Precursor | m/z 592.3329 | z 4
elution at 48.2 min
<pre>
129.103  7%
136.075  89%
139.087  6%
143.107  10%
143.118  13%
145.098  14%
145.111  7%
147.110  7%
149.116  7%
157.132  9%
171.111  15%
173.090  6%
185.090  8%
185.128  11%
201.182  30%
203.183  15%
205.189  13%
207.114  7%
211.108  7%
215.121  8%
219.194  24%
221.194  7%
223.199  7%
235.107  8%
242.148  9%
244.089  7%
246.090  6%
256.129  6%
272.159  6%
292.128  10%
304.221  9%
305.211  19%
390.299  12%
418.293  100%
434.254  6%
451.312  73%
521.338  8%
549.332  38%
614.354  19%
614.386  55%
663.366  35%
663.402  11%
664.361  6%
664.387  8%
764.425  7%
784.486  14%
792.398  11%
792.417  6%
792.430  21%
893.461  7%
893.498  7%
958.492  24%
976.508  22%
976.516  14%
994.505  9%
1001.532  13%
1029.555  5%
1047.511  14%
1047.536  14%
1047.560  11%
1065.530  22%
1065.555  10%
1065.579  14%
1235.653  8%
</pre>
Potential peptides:
1. (+304.21)-LMNETTAVALAYGIYK(+304.21): 99%
PTMs: an iTRAQ 8-plex tag on the N-terminus and an iTRAQ 8-plex tag on K16
Chemical formula: C94[13C]14H176N24[15N]2O30S
Error: -6.4 ppm
Precursor neutral mass: 2365.302 Da
Ion assignments:
- y1 +K(+304.21), 451.312
- y2 +Y, 614.386
- y4 +GI, 784.486
- b1 +(+304.21)-L, 418.293
- b2 +M, 549.332
- b3 +N, 663.366
- b4 +E, 792.417
- b5 +T, 893.461
- b6 +T, 994.505
- b7 +A, 1065.555
- b9 +VA, 1235.653
- b6-H2O, 976.508
- b7-H2O, 1047.536
- a1, 390.299
- a2, 521.338
- a4, 764.425
- int(AV-CO), 143.118
- int(TA-CO), 145.098
- int(AL-CO), 157.132
- int(AV), 171.111
- int(TA), 173.090
- int(AL), 185.128
- int(AY), 235.107
- int(AVA), 242.148
- int(NE), 244.089
- int(MN), 246.090
- int(TAV), 272.159
- int(AYG), 292.128
- imm Y, 136.075
- whole tag, 305.211

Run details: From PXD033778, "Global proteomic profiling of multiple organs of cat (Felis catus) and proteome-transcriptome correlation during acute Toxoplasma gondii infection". This sample is of Felis catus origin. The sample: time: 7 days post-infection. The peptides come from proteins digested with trypsin. Mass spectrometer used: TripleTOF 5600.